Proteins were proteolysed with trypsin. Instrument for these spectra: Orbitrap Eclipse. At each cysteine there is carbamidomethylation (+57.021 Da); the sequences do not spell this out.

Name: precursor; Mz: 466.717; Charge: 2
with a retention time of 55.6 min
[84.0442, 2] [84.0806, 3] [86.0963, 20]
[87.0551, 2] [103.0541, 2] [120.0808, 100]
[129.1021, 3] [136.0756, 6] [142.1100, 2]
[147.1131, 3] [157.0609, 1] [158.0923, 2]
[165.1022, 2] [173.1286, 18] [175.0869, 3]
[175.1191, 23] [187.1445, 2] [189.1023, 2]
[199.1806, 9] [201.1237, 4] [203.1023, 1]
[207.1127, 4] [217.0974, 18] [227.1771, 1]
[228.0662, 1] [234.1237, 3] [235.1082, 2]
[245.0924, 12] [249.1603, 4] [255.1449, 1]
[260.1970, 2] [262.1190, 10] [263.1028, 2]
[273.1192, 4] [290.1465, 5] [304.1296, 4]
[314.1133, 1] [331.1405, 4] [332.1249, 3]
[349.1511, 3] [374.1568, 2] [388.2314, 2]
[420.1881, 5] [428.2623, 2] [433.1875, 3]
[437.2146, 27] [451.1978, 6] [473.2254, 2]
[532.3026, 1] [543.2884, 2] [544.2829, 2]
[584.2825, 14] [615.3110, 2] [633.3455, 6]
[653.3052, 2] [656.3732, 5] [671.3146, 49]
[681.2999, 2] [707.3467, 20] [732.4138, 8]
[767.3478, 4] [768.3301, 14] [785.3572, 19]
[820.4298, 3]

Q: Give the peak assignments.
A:
y1 +R: 175.12
y2 +D: 290.15
y3 +F: 437.21
y4 +F: 584.28
y5 +S: 671.31
y6 +N: 785.36
b2 +FN: 262.12
b3 +S: 349.15
y1-NH3: 158.09
y2-NH3: 273.12
y3-NH3: 420.19
y5-H2O: 653.31
y6-H2O: 767.35
y6-NH3: 768.33
b2-NH3: 245.09
b3-H2O: 331.14
b3-NH3: 332.12
a2: 234.12
internal-SF-CO: 207.11
internal-SF-H2O: 217.10
internal-SF: 235.11
internal-FD: 263.10
Imm-N: 87.06
Imm-F: 120.08

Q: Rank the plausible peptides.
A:
1) FNSFFDR, 99%

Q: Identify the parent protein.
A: NAD(P)H-quinone oxidoreductase subunit 5, chloroplastic (ndhF, A0A0F6NGE6, Pisum sativum), residues 689 to 695.

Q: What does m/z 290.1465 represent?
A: m/z 290.1465 is y2: the last 2 residues (DR), charge 1+.

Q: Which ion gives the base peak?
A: m/z 120.0808 is Imm-F: the immonium ion of phenylalanine.

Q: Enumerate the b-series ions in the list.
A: b2 and b3.